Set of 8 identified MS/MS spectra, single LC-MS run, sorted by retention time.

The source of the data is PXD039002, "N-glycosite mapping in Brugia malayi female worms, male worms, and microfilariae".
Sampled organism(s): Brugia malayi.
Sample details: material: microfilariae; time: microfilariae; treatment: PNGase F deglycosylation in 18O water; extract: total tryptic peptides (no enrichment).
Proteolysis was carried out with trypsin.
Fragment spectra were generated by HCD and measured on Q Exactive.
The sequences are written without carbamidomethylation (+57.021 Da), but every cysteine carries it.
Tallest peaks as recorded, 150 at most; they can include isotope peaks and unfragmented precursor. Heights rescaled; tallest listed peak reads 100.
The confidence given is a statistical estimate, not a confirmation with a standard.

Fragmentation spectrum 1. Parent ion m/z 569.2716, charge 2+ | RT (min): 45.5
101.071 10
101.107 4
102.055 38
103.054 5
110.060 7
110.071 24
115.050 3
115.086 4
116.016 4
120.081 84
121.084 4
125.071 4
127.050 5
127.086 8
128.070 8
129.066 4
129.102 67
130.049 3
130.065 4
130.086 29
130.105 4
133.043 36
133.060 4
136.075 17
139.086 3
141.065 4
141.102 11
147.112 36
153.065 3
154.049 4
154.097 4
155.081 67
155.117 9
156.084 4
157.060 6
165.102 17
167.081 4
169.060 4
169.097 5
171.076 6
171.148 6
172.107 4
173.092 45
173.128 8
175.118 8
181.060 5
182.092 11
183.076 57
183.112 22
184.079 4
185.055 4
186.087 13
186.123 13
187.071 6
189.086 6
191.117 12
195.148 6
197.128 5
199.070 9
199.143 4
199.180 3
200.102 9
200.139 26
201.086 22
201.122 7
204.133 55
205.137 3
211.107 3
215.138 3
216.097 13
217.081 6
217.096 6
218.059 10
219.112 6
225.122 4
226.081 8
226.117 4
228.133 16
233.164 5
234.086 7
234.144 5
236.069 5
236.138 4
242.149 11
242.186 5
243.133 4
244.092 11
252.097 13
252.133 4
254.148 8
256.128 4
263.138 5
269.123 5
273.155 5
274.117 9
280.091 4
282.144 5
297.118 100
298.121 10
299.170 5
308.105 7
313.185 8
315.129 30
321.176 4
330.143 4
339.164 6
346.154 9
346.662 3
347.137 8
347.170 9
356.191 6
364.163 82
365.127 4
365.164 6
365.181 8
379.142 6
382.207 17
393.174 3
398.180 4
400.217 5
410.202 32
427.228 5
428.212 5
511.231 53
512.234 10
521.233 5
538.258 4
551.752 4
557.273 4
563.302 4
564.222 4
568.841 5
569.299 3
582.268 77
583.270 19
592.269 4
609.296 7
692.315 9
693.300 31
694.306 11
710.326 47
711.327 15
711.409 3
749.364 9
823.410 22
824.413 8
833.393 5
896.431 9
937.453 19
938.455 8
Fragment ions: y1 +K at 147.112 | y2 +G at 204.133 | y3 +C at 364.163 | y4 +F at 511.231 | y5 +A at 582.268 | y6 +Q at 710.326 | y7 +L at 823.410 | y8 +N at 937.453 | b2 +EA at 201.086 | b3 +N at 315.129 | b4 +L at 428.212 | y1-18 at 129.102 | y1-17 at 130.086 | y2-18 at 186.123 | y3-18 at 346.154 | y3-17 at 347.137 | y6-17 at 693.300 | b2-18 at 183.076 | b3-18 at 297.118 | b4-18 at 410.202 | b5-18 at 538.258 | b6-18 at 609.296 | a1 at 102.055 | a2 at 173.092 | a4 at 400.217 | int QA-28 at 172.107 | int AN at 186.087 | int AF-28 at 191.117 | int QA at 200.102 | int NL-28 at 200.139 | int CG at 218.059 | int AF at 219.112 | int NL at 228.133 | int LQ at 242.149 | int ANL at 299.170 | int FC at 308.105 | int LQA at 313.185 | int QAF at 347.170 | int NLQ at 356.191 | int FCG at 365.127 | int AFC at 379.142 | int ANLQ at 427.228 | immonium Q at 101.071 | immonium K at 101.107 | immonium F at 120.081 | immonium C(cam) at 133.043 | immonium F M+1 at 121.084 | b2-18 M+1 at 184.079 | y2 M+1 at 205.137 | b3-18 M+1 at 298.121 | y3 M+1 at 365.164 | y4 M+1 at 512.234 | y5 M+1 at 583.270 | y6-17 M+1 at 694.306 | y6 M+1 at 711.327 | y7 M+1 at 824.413 | y8 M+1 at 938.455
Peptide candidates: {"EANLQAFCGK": 0.99}
Modifications: only the fixed ones | Calculated monoisotopic mass: 1136.5284 Da | Backbone bonds with an ion: 8 of 9

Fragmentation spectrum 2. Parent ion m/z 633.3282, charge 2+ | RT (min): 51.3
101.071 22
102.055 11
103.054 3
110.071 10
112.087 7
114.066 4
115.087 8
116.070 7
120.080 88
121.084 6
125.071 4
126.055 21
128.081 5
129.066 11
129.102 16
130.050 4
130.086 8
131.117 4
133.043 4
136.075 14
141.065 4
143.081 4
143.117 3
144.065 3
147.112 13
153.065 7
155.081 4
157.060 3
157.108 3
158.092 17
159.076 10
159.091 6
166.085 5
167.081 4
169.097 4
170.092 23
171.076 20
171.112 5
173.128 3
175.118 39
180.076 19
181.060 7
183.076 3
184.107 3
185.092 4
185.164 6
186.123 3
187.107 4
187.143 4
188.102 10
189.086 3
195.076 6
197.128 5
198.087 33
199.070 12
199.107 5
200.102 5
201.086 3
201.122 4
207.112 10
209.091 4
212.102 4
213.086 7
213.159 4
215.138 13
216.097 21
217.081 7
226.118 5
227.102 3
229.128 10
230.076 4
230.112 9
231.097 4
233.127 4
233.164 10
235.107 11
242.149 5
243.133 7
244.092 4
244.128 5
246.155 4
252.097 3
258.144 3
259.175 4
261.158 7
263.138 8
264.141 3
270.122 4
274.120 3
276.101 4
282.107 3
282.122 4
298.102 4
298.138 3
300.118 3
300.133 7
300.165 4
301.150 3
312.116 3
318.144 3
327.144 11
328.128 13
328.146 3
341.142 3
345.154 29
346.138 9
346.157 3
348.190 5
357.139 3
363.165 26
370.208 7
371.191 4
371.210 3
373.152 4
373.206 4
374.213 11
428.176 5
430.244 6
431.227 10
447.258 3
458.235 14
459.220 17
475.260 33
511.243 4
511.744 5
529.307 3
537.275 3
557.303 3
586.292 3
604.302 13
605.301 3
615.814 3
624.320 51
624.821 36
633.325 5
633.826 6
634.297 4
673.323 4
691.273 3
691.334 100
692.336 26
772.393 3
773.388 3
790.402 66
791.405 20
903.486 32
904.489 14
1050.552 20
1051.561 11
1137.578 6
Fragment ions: y1 +R at 175.118 | y2 +A at 246.155 | y4 +GA at 374.213 | y5 +T at 475.260 | y6 +E at 604.302 | y7 +S at 691.334 | y8 +V at 790.402 | y9 +L at 903.486 | y10 +F at 1050.552 | y11 +S at 1137.578 | b2 +QS at 216.097 | b3 +F at 363.165 | y1-18 at 157.108 | y1-17 at 158.092 | y2-17 at 229.128 | y3-17 at 300.165 | y6-18 at 586.292 | y7-18 at 673.323 | y8-18 at 772.393 | b2-18 at 198.087 | b2-17 at 199.070 | b3-18 at 345.154 | b3-17 at 346.138 | b4-18 at 458.235 | b4-17 at 459.220 | b5-18 at 557.303 | a1 at 101.071 | a2 at 188.102 | prec-18^2 at 624.320 | prec^2 at 633.325 | int AA-28 at 115.087 | int GA at 129.066 | int TG-18 at 141.065 | int AA at 143.081 | int TG at 159.076 | int VS-18 at 169.097 | int LV-28 at 185.164 | int VS at 187.107 | int SE-28 at 189.086 | int GAA at 200.102 | int SF-28 at 207.112 | int TGA-18 at 212.102 | int ET-18 at 213.086 | int LV at 213.159 | int SE at 217.081 | int TGA at 230.112 | int ET at 231.097 | int FL-28 at 233.164 | int SF at 235.107 | int FL at 261.158 | int TGAA at 301.150 | int SFL at 348.190 | int SFLV at 447.258 | immonium E at 102.055 | immonium R-17 at 112.087 | immonium F at 120.080 | immonium F M+1 at 121.084 | b3-18 M+1 at 346.157 | y6 M+1 at 605.301 | prec-18^2 M+1 at 624.821 | prec^2 M+1 at 633.826 | y7 M+1 at 692.336 | y8 M+1 at 791.405 | y9 M+1 at 904.489 | y10 M+1 at 1051.561
Peptide candidates: {"QSFLVSETGAAR": 0.99}
Modifications: none | Calculated monoisotopic mass: 1264.6412 Da | Backbone bonds with an ion: 10 of 11

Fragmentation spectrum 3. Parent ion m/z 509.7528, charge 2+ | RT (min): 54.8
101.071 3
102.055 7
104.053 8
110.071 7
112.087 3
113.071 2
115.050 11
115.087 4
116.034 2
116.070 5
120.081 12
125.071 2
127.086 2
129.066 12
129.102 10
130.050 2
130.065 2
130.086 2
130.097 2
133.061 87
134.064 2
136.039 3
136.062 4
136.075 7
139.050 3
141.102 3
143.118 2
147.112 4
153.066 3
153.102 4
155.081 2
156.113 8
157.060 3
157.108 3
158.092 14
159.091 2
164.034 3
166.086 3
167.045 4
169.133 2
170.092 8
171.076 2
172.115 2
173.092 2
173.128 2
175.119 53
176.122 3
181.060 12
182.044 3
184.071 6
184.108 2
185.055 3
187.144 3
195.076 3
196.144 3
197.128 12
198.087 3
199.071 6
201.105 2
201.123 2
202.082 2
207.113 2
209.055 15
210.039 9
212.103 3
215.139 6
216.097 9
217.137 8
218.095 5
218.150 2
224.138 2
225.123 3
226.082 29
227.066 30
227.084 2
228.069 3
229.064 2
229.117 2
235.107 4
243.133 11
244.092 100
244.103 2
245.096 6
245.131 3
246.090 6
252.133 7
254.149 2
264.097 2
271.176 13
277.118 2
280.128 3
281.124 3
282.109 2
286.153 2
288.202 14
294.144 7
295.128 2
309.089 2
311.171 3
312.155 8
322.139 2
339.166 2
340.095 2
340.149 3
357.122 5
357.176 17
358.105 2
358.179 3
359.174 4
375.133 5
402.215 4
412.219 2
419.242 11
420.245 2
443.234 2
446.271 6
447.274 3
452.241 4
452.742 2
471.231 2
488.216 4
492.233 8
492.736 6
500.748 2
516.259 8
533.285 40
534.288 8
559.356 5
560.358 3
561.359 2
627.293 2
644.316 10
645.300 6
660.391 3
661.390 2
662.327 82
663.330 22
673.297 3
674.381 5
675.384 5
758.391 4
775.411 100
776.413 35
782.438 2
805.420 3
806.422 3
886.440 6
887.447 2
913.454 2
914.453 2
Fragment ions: y1 +R at 175.119 | y2 +I at 288.202 | y3 +M at 419.242 | y4 +N at 533.285 | y5 +E at 662.327 | y6 +I at 775.411 | y7^2 +Q at 452.241 | b2 +DQ at 244.092 | b3 +I at 357.176 | y1-18 at 157.108 | y1-17 at 158.092 | y2-17 at 271.176 | y3-17 at 402.215 | y4-17 at 516.259 | y5-18 at 644.316 | y5-17 at 645.300 | y6-17 at 758.391 | y7-17 at 886.440 | y7-18^2 at 443.234 | b2-18 at 226.082 | b2-17 at 227.066 | b3-18 at 339.166 | b3-17 at 340.149 | a2 at 216.097 | prec-18^2 at 500.748 | int IE-28 at 215.139 | int MI-28 at 217.137 | int NM-28 at 218.095 | int IE-18 at 225.123 | int IE at 243.133 | int MI at 245.131 | int NM at 246.090 | int ENM-18 at 357.122 | int NMI at 359.174 | int ENM at 375.133 | int IENM at 488.216 | immonium Q at 101.071 | immonium E at 102.055 | immonium M at 104.053 | immonium R-17 at 112.087 | y1 M+1 at 176.122 | b2-18 M+1 at 227.084 | b2-17 M+1 at 228.069 | b2 M+1 at 245.096 | b3 M+1 at 358.179 | y3 M+1 at 420.245 | y7^2 M+1 at 452.742 | y4 M+1 at 534.288 | y5 M+1 at 663.330 | y6 M+1 at 776.413 | y7-17 M+1 at 887.447
Peptide candidates: {"DQIENMIR": 0.99}
Modifications: none | Calculated monoisotopic mass: 1017.4913 Da | Backbone bonds with an ion: 7 of 7

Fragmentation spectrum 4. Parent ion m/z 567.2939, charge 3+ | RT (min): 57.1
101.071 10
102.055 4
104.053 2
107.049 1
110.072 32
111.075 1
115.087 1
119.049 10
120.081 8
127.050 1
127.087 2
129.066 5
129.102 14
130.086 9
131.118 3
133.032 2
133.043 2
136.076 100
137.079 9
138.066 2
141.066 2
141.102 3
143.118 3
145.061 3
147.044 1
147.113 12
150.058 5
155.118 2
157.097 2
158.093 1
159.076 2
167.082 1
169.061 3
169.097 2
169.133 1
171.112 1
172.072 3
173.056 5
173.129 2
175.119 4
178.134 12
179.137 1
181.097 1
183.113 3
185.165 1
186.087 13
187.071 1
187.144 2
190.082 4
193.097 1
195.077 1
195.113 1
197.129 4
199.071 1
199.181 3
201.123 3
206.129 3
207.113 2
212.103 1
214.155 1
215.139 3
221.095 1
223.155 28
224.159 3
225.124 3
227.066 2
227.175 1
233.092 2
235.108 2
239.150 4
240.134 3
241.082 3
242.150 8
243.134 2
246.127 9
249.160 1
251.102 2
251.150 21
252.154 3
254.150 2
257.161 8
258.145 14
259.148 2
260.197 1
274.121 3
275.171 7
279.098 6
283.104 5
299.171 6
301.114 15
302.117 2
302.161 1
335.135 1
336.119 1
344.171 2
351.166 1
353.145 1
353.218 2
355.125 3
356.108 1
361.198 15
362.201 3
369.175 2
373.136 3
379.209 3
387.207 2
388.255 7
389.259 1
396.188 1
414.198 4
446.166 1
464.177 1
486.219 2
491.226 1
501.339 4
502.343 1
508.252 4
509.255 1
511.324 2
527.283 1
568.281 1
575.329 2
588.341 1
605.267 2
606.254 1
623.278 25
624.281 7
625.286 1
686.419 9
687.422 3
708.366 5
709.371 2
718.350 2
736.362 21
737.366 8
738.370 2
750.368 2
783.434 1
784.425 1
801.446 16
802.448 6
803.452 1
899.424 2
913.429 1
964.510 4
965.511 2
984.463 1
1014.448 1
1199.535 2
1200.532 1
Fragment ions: y1 +K at 147.113 | y2 +Q at 275.171 | y3 +I at 388.255 | y4 +I at 501.339 | y6 +GQ at 686.419 | y7 +D at 801.446 | y8 +Y at 964.510 | b2 +HI at 251.150 | b3 +Q at 379.209 | b4 +E at 508.252 | b5 +D at 623.278 | b6 +L at 736.362 | b7 +Y at 899.424 | b8 +D at 1014.448 | b10 +GQ at 1199.535 | y1-18 at 129.102 | y1-17 at 130.086 | y2-18 at 257.161 | y2-17 at 258.145 | y7-18 at 783.434 | y7-17 at 784.425 | b3-18 at 361.198 | b4-17 at 491.226 | b5-18 at 605.267 | b5-17 at 606.254 | b6-18 at 718.350 | a2 at 223.155 | a6 at 708.366 | int DG-28 at 145.061 | int GQ-28 at 158.093 | int DG at 173.056 | int GQ at 186.087 | int II-28 at 199.181 | int IQ-28 at 214.155 | int II at 227.175 | int IQ at 242.150 | int YD-28 at 251.102 | int YD at 279.098 | int GQI at 299.171 | int DGQ at 301.114 | int YDG at 336.119 | int QED-18 at 355.125 | int QED at 373.136 | int DGQI at 414.198 | int YDGQ at 464.177 | int IQED at 486.219 | immonium Q at 101.071 | immonium E at 102.055 | immonium H at 110.072 | immonium Y at 136.076 | immonium H M+1 at 111.075 | immonium Y M+1 at 137.079 | a2 M+1 at 224.159 | b2 M+1 at 252.154 | y2-17 M+1 at 259.148 | int DGQ M+1 at 302.117 | b3-18 M+1 at 362.201 | y3 M+1 at 389.259 | y4 M+1 at 502.343 | b4 M+1 at 509.255 | b5 M+1 at 624.281 | b5 M+2 at 625.286 | y6 M+1 at 687.422 | a6 M+1 at 709.371 | b6 M+1 at 737.366 | b6 M+2 at 738.370 | y7 M+1 at 802.448 | y7 M+2 at 803.452 | y8 M+1 at 965.511 | b10 M+1 at 1200.532
Peptide candidates: {"HIQEDLYDGQIIQK": 0.99}
Modifications: none | Calculated monoisotopic mass: 1698.8577 Da | Backbone bonds with an ion: 11 of 13

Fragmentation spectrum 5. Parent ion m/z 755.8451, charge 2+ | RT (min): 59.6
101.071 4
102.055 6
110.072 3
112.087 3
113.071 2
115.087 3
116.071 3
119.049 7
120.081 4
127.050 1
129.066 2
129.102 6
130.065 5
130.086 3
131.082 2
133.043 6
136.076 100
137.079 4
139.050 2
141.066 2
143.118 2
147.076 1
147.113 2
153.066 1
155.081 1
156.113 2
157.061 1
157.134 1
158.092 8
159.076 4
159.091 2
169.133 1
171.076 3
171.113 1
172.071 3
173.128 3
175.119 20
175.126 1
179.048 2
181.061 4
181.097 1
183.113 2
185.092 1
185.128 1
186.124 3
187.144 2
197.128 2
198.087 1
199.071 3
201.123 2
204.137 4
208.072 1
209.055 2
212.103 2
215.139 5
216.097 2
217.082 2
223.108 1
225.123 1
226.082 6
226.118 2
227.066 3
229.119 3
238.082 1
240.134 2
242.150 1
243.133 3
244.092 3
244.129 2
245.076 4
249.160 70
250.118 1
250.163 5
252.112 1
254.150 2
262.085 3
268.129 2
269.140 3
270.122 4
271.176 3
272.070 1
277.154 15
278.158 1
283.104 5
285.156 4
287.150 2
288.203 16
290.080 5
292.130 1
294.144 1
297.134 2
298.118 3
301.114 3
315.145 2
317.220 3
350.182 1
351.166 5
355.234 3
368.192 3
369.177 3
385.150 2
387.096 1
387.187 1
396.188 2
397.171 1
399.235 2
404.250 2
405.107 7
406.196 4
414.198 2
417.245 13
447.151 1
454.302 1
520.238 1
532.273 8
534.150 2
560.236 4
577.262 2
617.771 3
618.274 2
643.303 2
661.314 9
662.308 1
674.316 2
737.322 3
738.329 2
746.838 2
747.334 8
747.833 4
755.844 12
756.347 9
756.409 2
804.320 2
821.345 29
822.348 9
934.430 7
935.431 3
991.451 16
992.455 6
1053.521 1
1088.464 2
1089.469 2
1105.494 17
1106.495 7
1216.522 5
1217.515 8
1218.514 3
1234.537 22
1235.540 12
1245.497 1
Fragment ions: y1 +R at 175.119 | y2 +L at 288.203 | y3 +E at 417.245 | y4 +D at 532.273 | y5 +E at 661.314 | y6 +C at 821.345 | y7 +L at 934.430 | y8 +G at 991.451 | y9 +N at 1105.494 | y10 +E at 1234.537 | y10^2 at 617.771 | y11^2 +I at 674.316 | b2 +YI at 277.154 | b3 +E at 406.196 | b4 +N at 520.238 | b5 +G at 577.262 | y1-17 at 158.092 | y2-17 at 271.176 | y3-18 at 399.235 | y5-18 at 643.303 | y6-17 at 804.320 | y9-17 at 1088.464 | y10-18 at 1216.522 | y10-17 at 1217.515 | b5-17 at 560.236 | a2 at 249.160 | prec-18^2 at 746.838 | prec-17^2 at 747.334 | prec^2 at 755.844 | int GL-28 at 143.118 | int GL at 171.113 | int NG at 172.071 | int IE-28 at 215.139 | int EN-28 at 216.097 | int ED-28 at 217.082 | int IE-18 at 225.123 | int EN-18 at 226.082 | int ED-18 at 227.066 | int IE at 243.133 | int EN at 244.092 | int ED at 245.076 | int CE-28 at 262.085 | int CE-18 at 272.070 | int ENG-18 at 283.104 | int NGL at 285.156 | int CE at 290.080 | int ENG at 301.114 | int CED-18 at 387.096 | int CED at 405.107 | int IENG at 414.198 | int CEDE at 534.150 | immonium E at 102.055 | immonium R-17 at 112.087 | immonium C(cam) at 133.043 | immonium Y at 136.076 | immonium Y M+1 at 137.079 | a2 M+1 at 250.163 | b2 M+1 at 278.158 | y10^2 M+1 at 618.274 | prec-17^2 M+1 at 747.833 | prec^2 M+1 at 756.347 | y6 M+1 at 822.348 | y7 M+1 at 935.431 | y8 M+1 at 992.455 | y9-17 M+1 at 1089.469 | y9 M+1 at 1106.495 | y10-17 M+1 at 1218.514 | y10 M+1 at 1235.540
Peptide candidates: {"YIENGLCEDELR": 0.99}
Modifications: only the fixed ones | Calculated monoisotopic mass: 1509.6770 Da | Backbone bonds with an ion: 11 of 11

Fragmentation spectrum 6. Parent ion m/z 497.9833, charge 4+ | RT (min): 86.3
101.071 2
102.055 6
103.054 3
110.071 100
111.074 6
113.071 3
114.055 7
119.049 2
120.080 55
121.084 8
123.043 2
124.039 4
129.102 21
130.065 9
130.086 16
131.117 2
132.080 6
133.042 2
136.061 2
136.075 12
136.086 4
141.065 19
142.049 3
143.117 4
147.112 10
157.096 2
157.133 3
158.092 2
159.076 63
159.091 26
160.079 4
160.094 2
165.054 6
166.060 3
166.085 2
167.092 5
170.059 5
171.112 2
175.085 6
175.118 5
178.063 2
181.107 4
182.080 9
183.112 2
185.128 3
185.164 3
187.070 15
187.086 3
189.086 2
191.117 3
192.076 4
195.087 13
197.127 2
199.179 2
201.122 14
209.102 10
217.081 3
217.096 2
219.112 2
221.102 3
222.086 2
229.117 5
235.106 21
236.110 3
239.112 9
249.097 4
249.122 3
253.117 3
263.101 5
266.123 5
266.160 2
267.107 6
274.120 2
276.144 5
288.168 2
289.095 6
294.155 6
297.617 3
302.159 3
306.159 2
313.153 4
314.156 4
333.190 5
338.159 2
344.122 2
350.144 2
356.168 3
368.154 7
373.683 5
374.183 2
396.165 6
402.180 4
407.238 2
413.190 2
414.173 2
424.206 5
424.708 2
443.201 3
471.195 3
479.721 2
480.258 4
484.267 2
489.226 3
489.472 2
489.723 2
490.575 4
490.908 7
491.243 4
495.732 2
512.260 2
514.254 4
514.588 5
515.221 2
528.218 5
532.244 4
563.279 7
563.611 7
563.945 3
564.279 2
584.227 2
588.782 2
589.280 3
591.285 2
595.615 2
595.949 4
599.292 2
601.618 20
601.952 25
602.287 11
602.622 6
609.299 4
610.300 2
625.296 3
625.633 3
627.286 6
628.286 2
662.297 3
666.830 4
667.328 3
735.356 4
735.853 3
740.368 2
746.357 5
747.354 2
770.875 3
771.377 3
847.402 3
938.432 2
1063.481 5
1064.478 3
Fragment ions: y1 +K at 147.112 | y2 +W at 333.190 | y3 +F at 480.258 | y4 +E at 609.299 | y5 +H at 746.357 | y5^2 at 373.683 | y6 +T at 847.402 | y6^2 at 424.206 | y8 +SE at 1063.481 | y8^2 at 532.244 | y9^2 +I at 588.782 | y11^2 +GV at 666.830 | y12^2 +H at 735.356 | y12^3 at 490.575 | y13^2 +A at 770.875 | y13^3 at 514.254 | y14^3 +F at 563.279 | y15^3 +D at 601.618 | y16^3 +A at 625.296 | b2 +DA at 187.070 | y1-18 at 129.102 | y1-17 at 130.086 | y4-18 at 591.285 | y7-18^2 at 479.721 | a2 at 159.076 | int GV at 157.096 | int HG-28 at 167.092 | int AH-28 at 181.107 | int IS-18 at 183.112 | int SE-28 at 189.086 | int FA-28 at 191.117 | int HG at 195.087 | int IS at 201.122 | int AH at 209.102 | int SE at 217.081 | int FA at 219.112 | int TH-18 at 221.102 | int DF-28 at 235.106 | int TH at 239.112 | int HE-18 at 249.097 | int DF at 263.101 | int AHG at 266.123 | int HE at 267.107 | int HGV at 294.155 | int ETH-18 at 350.144 | int FAH at 356.168 | int ETH at 368.154 | int HEF-18 at 396.165 | int HGVI at 407.238 | int FAHG at 413.190 | int HEF at 414.173 | int DFAH at 471.195 | int THEF at 515.221 | immonium E at 102.055 | immonium H at 110.071 | immonium F at 120.080 | immonium W at 159.091 | immonium H M+1 at 111.074 | immonium F M+1 at 121.084 | a2 M+1 at 160.079 | immonium W M+1 at 160.094 | int DF-28 M+1 at 236.110 | y5^2 M+1 at 374.183 | y6^2 M+1 at 424.708 | y12^3 M+1 at 490.908 | y12^3 M+2 at 491.243 | y13^3 M+1 at 514.588 | y14^3 M+1 at 563.611 | y14^3 M+2 at 563.945 | y14^3 M+3 at 564.279 | y9^2 M+1 at 589.280 | y15^3 M+1 at 601.952 | y15^3 M+2 at 602.287 | y15^3 M+3 at 602.622 | y4 M+1 at 610.300 | y16^3 M+1 at 625.633 | y11^2 M+1 at 667.328 | y12^2 M+1 at 735.853 | y5 M+1 at 747.354 | y13^2 M+1 at 771.377 | y8 M+1 at 1064.478
Peptide candidates: {"DADFAHGVISETHEFWK": 0.99}
Modifications: none | Calculated monoisotopic mass: 1987.9064 Da | Backbone bonds with an ion: 14 of 16

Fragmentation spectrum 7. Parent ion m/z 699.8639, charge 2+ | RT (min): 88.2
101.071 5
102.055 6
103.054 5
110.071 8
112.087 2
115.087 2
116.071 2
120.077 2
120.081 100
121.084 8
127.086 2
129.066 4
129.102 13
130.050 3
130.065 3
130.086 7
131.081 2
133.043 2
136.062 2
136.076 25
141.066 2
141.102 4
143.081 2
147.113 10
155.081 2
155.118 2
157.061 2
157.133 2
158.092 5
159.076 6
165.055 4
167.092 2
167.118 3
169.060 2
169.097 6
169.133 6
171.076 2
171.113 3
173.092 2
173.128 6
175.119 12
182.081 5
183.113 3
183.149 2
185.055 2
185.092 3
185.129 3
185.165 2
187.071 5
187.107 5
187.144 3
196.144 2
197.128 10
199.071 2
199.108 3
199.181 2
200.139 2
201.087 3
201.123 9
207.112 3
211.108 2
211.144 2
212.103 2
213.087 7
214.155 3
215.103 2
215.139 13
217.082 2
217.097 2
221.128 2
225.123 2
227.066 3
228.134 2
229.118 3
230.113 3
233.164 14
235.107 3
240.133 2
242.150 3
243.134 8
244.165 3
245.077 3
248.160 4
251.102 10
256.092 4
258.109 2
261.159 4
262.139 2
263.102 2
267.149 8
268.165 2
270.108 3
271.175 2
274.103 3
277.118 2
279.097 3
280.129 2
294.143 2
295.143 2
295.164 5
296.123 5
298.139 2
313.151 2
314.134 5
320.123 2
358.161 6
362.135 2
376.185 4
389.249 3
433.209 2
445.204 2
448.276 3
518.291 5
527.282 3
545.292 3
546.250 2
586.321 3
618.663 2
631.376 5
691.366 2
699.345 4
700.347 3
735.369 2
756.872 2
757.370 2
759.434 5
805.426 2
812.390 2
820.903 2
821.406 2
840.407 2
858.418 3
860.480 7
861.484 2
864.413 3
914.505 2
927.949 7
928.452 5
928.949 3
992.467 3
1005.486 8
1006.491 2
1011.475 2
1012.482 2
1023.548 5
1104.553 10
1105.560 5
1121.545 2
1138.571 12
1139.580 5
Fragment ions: y1 +R at 175.119 | y3 +TL at 389.249 | y4 +E at 518.291 | y5 +I at 631.376 | y6 +Q at 759.434 | y7 +T at 860.480 | y8 +Y at 1023.548 | y9 +D at 1138.571 | b2 +LF at 261.159 | b3 +D at 376.185 | y1-17 at 158.092 | y2-17 at 271.175 | y9-17 at 1121.545 | b7-17 at 864.413 | b8-18 at 992.467 | a2 at 233.164 | immonium Q at 101.071 | immonium E at 102.055 | immonium R-17 at 112.087 | immonium F at 120.081 | immonium Y at 136.076 | immonium F M+1 at 121.084 | y7 M+1 at 861.484 | y9 M+1 at 1139.580
Peptide candidates: {"LFDYTQIETLR": 0.99}
Modifications: none | Calculated monoisotopic mass: 1397.7191 Da | Backbone bonds with an ion: 8 of 10

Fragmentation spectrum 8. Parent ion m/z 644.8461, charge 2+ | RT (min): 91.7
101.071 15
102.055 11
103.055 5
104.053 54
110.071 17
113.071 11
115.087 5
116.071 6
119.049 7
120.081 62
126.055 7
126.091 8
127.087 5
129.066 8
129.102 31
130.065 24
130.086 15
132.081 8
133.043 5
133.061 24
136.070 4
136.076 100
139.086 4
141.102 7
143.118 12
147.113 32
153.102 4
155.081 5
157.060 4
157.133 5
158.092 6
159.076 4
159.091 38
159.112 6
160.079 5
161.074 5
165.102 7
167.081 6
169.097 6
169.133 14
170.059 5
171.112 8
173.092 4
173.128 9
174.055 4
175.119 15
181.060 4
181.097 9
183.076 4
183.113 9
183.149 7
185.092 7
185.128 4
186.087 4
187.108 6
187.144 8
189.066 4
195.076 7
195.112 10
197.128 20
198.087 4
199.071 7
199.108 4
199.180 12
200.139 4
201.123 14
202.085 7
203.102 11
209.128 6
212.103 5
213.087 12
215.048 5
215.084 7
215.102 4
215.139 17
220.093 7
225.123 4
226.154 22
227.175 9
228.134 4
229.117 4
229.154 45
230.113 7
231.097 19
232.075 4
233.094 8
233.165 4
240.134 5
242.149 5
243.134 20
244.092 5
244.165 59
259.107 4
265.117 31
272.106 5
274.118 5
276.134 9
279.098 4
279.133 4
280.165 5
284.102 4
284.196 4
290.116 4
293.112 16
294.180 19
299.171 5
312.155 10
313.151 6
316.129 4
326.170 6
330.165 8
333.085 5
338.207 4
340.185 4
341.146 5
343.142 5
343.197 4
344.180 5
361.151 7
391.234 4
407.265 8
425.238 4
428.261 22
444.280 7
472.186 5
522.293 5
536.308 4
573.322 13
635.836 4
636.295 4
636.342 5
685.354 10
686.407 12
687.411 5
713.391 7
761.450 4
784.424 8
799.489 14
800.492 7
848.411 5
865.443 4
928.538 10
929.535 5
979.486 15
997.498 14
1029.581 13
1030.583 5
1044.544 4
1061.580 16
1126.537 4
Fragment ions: y1 +K at 147.113 | y2 +P at 244.165 | y4 +SL at 444.280 | y5 +E at 573.322 | y6 +L at 686.407 | y7 +I at 799.489 | y8 +E at 928.538 | y9 +T at 1029.581 | b2 +AG at 129.066 | b4 +MT at 361.151 | y1-18 at 129.102 | y1-17 at 130.086 | y2-18 at 226.154 | b4-18 at 343.142 | b5-18 at 472.186 | a2 at 101.071 | prec-18^2 at 635.836 | int GMT-18 at 272.106 | int GMT at 290.116 | int LES-18 at 312.155 | int TEI-18 at 326.170 | int LES at 330.165 | int TEI at 344.180 | immonium E at 102.055 | immonium M at 104.053 | prec-18^2 M+1 at 636.342 | y6 M+1 at 687.411 | y7 M+1 at 800.492 | y8 M+1 at 929.535 | y9 M+1 at 1030.583
Peptide candidates: {"AGMTEILESLPK": 0.99}
Modifications: none | Calculated monoisotopic mass: 1287.6744 Da | Backbone bonds with an ion: 9 of 11